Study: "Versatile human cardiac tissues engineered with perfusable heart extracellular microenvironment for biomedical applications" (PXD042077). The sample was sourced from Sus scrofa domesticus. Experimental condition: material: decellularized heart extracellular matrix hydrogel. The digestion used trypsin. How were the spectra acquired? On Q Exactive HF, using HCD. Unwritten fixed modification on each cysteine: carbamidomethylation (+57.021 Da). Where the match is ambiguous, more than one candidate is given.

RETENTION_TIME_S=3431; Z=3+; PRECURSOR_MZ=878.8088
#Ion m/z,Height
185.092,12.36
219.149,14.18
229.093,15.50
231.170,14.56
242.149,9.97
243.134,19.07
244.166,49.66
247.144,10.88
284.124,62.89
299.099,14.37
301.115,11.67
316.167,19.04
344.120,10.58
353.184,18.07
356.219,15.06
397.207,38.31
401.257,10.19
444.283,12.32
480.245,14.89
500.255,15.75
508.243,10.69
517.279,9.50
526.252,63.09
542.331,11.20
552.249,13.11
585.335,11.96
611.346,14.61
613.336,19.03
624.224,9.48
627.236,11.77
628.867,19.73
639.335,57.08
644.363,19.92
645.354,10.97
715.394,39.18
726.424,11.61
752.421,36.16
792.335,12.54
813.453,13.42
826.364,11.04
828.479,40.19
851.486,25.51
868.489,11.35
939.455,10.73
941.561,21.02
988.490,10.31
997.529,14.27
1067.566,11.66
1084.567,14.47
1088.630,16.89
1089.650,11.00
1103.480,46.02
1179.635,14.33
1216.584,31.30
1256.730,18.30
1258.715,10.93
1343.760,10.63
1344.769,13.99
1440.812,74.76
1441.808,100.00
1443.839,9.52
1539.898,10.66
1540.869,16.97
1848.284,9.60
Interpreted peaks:
b2: 229.093
y2: 244.166
internal ADP: 284.124
internal PAF: 316.167
b3: 344.120
internal PSPA: 353.184
internal LEL: 356.219
internal PGEL: 397.207
y4: 444.283
internal PSPAF: 500.255
internal PGELE: 526.252
internal PAFIL: 542.331
internal PSPAFI: 613.336
b6: 627.236
y12(2+): 628.867
internal PGELEL: 639.335
y6: 644.363
y7: 715.394
y8: 828.479
y9: 941.561
y10: 1088.630
y12: 1256.730
y13: 1343.760
y13 13C: 1344.769
y14: 1440.812
y14 13C: 1441.808
y15: 1539.898
Peptide: [Carbamyl]-NADPGELELIVPSPAFILAAESLPK
Match confidence: 85%
Modified residues: carbamylation on the N-terminus; Chemical formula: C120H192N28O38; Theoretical neutral mass: 2633.3952 Da; Precursor mass error: +3.5 ppm; Explained intensity: 60%; Bonds covered: 14 of 24; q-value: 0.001; Precursor neutral mass: 2633.405 Da